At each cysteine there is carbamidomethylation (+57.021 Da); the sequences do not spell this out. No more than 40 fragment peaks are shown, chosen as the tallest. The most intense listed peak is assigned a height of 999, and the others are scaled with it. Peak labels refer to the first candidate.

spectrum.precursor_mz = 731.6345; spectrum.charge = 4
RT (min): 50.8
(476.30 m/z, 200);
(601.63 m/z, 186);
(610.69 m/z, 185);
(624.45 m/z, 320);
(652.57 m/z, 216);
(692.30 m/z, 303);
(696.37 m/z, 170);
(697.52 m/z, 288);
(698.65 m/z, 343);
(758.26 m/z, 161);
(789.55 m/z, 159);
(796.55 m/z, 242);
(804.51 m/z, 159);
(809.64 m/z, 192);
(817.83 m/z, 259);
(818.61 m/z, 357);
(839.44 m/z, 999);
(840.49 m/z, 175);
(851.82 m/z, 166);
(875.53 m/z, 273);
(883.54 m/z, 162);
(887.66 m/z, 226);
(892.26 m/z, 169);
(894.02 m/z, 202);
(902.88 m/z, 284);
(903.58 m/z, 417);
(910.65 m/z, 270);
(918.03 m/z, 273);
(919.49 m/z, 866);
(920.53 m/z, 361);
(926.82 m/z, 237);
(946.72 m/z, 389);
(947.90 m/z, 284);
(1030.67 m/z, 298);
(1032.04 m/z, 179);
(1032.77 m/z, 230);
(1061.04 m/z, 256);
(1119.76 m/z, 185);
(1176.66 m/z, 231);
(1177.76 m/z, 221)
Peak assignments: 476.30 = b4; 652.57 = y11^2+; 697.52 = y6; 796.55 = y7; 804.51 = b7; 919.49 = b8; 920.53 = b8 13C; 946.72 = y17^2+; 1119.76 = b10; 1176.66 = b11
Likeliest peptide: KVFTQEADLSGITDDHKLEVSQVVHK, 0.90
Mods: none
Molecular formula: C128H207N35O43
Monoisotopic mass: 2922.5087 Da
Precursor error: +0.1 ppm
Intensity explained: 28%
Bonds covered: 9 of 25
From protein: Serpin domain-containing protein (JEQ12_008023, A0A835ZX46)
Observed mass: 2922.509 Da

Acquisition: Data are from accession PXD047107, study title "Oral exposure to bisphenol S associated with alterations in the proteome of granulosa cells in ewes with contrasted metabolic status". The sample was prepared from Ovis aries. The study examines how chronic oral bisphenol S exposure (0 or 50 µg/kg/day) affects the granulosa cell proteome of ewes on restricted or well-fed diets, in a 2x2 design with 4 pooled biological replicates per group. Recorded for this sample: strain: Ile-de-France; material: granulosa cells from preovulatory follicles; fraction: gel band 3. The sample was digested using trypsin. The data come from LTQ Orbitrap Velos. Low-resolution MS/MS; allow 0.5 m/z on fragment masses.